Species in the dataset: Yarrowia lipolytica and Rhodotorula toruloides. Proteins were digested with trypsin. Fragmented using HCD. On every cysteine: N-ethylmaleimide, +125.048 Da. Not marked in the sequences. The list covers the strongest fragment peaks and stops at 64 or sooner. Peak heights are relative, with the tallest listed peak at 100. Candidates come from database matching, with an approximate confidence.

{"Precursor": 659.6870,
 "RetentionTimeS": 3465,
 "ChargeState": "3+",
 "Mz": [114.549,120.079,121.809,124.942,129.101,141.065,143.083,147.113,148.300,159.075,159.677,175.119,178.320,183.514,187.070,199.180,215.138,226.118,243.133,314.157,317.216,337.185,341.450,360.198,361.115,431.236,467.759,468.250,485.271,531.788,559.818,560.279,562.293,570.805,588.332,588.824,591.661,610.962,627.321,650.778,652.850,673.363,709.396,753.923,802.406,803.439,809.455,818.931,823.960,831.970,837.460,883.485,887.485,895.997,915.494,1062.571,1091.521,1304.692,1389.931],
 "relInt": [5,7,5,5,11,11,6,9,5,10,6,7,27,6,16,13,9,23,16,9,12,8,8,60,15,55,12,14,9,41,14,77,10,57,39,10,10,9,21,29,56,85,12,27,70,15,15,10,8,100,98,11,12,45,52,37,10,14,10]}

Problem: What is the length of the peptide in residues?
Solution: It has 19 residues.

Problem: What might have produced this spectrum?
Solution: {"GEQGVRPLPQLELQ[Deamidated]AGGAR": "99%"}

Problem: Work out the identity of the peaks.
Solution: y1 175.119, y4 360.198, y5 431.236, y6 560.279, y7 673.363, y7²⁺ 337.185, y8 802.406, y9 915.494, y11²⁺ 570.805, y14²⁺ 753.923, y16²⁺ 831.970, y17²⁺ 895.997, b2 187.070, b6 627.321, b8 837.460, b9²⁺ 467.759, b10 1062.571, b10²⁺ 531.788, b11²⁺ 588.332, b12 1304.692, b12²⁺ 652.850, b13²⁺ 709.396, y11-NH3²⁺ 562.293, y17-NH3²⁺ 887.485, a2 159.075, internal LE-CO 215.138, internal PQ 226.118, internal LE 243.133

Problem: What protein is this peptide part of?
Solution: Alpha-aminoadipate reductase (FGENESH: predicted gene_10.165, A0A0K3CL97, Rhodotorula toruloides), residues 1476 to 1494; it is shared, with other genes numbering 1.